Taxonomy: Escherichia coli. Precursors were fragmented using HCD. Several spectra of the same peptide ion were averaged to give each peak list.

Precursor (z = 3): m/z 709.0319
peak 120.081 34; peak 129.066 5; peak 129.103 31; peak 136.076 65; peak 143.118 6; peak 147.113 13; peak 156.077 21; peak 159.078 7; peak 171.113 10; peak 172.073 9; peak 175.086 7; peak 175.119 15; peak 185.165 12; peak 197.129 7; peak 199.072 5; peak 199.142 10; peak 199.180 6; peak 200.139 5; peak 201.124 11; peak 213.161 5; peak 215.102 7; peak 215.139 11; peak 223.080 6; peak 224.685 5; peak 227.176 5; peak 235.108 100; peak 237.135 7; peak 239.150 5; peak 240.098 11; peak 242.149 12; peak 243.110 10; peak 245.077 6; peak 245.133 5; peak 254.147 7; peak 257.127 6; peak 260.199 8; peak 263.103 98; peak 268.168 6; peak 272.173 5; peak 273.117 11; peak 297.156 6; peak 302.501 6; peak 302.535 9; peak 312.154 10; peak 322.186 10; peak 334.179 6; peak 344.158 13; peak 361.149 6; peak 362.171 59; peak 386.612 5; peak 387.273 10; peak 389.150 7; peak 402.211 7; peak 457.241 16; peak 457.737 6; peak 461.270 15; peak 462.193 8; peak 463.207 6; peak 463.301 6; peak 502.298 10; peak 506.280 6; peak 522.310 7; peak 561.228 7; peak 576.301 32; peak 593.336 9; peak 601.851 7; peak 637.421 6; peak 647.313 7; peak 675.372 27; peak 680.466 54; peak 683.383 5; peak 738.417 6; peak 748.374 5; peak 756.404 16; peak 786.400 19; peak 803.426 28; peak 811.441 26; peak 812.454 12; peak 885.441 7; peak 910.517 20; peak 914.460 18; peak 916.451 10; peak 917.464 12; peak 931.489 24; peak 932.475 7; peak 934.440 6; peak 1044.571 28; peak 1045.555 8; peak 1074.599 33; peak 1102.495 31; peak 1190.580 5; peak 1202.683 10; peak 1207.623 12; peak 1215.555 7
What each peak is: 147.113 -> y1, 260.199 -> y2, 461.270 -> y4, 576.301 -> y5, 803.426 -> y7, 402.211 -> y7^2+, 931.489 -> y8, 1044.571 -> y9, 1207.623 -> y10, 263.103 -> b2, 362.171 -> b3, 675.372 -> b6, 129.103 -> y1-H2O, 786.400 -> y7-NH3, 914.460 -> y8-NH3, 457.241 -> y8-H2O^2+, 457.737 -> y8-NH3^2+, 1190.580 -> y10-NH3, 344.158 -> b3-H2O, 235.108 -> a2, 334.179 -> a3, 159.078 -> int TG, 185.165 -> int VL-CO, 197.129 -> int LT-H2O, 199.142 -> int VV, 213.161 -> int VL, 215.102 -> int VD, 215.139 -> int LT, 242.149 -> int LQ, 257.127 -> int QQ, 120.081 -> immonium F, 136.076 -> immonium Y
Leading candidate: DFVVLTGN[Deamidated]AYLQQVDSNIK [0.99]
Theoretical neutral mass: 2124.0739 Da | Matched intensity: 55% | Backbone bonds with an ion: 11 of 18 | Source protein: Lipopolysaccharide export system protein LptA (lptA, P0ADV1) | Location: 119-137